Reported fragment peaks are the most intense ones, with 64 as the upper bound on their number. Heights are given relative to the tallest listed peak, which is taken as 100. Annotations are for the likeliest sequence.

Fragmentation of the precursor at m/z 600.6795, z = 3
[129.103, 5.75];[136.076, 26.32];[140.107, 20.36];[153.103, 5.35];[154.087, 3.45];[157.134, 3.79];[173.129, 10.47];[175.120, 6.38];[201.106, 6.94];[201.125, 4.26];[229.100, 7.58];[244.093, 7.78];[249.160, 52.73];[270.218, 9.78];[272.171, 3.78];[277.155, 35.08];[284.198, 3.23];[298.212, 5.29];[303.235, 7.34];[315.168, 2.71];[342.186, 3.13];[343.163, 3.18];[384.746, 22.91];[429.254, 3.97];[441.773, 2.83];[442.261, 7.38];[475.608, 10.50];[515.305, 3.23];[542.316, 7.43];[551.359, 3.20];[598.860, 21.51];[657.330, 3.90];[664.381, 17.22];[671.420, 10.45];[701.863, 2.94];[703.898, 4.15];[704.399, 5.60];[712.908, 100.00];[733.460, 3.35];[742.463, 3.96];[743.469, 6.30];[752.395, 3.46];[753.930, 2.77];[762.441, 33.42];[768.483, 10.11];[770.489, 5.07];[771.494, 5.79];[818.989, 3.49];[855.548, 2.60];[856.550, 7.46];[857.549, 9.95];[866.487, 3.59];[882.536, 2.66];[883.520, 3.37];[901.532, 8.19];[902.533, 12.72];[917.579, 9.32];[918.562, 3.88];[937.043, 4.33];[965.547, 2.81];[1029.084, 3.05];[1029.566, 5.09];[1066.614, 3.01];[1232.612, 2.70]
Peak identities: 136.076 -> imm(Y) | 173.129 -> TV-CO internal | 175.120 -> y1 | 201.106 -> PM-CO internal | 201.125 -> TV internal | 229.100 -> PM internal | 249.160 -> a2 | 272.171 -> y2 | 277.155 -> b2 | 342.186 -> PML internal | 384.746 -> y6++ | 442.261 -> y7++ | 475.608 -> y12+++ | 542.316 -> y9++ | 598.860 -> y10++ | 657.330 -> PMLTVD internal | 664.381 -> y11++ | 703.898 -> y12-H2O++ | 704.399 -> y12-NH3++ | 712.908 -> y12++ | 753.930 -> y13-NH3++ | 762.441 -> y13++ | 768.483 -> y6 | 818.989 -> y14++ | 866.487 -> y7-NH3 | 883.520 -> y7 | 965.547 -> y8-NH3 | 1066.614 -> y9-NH3
Call: YIVPMLTVDGK(+56.03)RVPR, probability 85%
Mods: propionylation on K11
Formula: C82H138N22O21S
Error: +2.2 ppm
From protein: Aldo-keto reductase family 1 member A1 (AKR1A1, P14550)
Neutral mass: 1799.017 Da
Order taken from the database: T7-V8, G10-V13

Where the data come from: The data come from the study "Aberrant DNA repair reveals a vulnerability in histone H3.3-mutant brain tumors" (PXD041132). The sample comes from Homo sapiens. Digestion protease: trypsin. The peptide ions were fragmented by HCD; the mass spectrometer was Q Exactive HF.